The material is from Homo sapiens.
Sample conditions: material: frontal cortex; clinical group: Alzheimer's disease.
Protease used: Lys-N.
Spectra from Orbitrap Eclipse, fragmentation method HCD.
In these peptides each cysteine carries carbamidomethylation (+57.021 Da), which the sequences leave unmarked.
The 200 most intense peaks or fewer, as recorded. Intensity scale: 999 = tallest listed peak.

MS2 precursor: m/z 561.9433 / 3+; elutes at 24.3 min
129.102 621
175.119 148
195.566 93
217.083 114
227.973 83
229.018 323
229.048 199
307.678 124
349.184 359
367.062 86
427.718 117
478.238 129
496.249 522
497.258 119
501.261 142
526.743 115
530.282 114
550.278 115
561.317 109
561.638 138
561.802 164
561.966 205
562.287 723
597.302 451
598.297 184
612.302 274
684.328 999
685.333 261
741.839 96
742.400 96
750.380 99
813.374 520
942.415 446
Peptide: KEKDIQEESTFSSR
P(correct): 0.99
Runners-up: nothing close
Formula: C70H114N20O28 | Calculated mass: 1682.8111 Da | Precursor mass error: -1.8 ppm | Intensity explained: 55% | Bond coverage: 9 of 13 | Source protein: Leucine-rich PPR motif-containing protein, mitochondrial (LRPPRC, P42704) | Position in protein: 64-77 | Organism: Homo sapiens | Residues whose order the peaks leave open: K1-D4
Peak identities: [(684.328, "y6"), (496.249, "y4"), (813.374, "y7"), (597.302, "y5"), (942.415, "y8"), (349.184, "y3"), (685.333, "y6 isotope"), (175.119, "y1"), (501.261, "b4"), (478.238, "y4-H2O"), (307.678, "b5++"), (427.718, "b7-NH3++"), (526.743, "y9-H2O++"), (217.083, "int ES"), (742.400, "b6")]